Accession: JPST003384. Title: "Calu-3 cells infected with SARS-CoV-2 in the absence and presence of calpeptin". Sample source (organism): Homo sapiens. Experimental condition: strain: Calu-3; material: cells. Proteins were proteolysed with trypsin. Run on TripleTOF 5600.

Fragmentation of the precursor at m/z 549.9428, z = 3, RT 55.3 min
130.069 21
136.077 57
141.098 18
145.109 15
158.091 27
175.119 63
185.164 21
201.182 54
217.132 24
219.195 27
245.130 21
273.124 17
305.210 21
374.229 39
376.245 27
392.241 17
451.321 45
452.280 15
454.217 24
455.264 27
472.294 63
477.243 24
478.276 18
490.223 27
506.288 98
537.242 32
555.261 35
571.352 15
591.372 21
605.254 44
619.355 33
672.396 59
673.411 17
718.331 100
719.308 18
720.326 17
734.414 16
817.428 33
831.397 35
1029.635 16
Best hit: (+304.21)-C(+45.99)TYLVLDEADR
Certainty: 90%
Chemical formula: C63[13C]7H114N17[15N]O23S2 | Mass error: +7.0 ppm | Bonds covered: 7 of 10 | From protein: Probable ATP-dependent RNA helicase DDX17 (DDX17, Q92841) | Protein positions: 319-329 | Taxon: Homo sapiens | Precursor neutral mass: 1646.807 Da | Order not shown by the fragments: V5-L6, E8-D10
Annotation: 175.119 = y1, 490.223 = y4, 605.254 = y5, 454.217 = b1, 555.261 = b2, 718.331 = b3, 831.397 = b4, 158.091 = y1-NH3, 273.124 = y2-NH3, 537.242 = b2-H2O, 136.077 = imm(Y)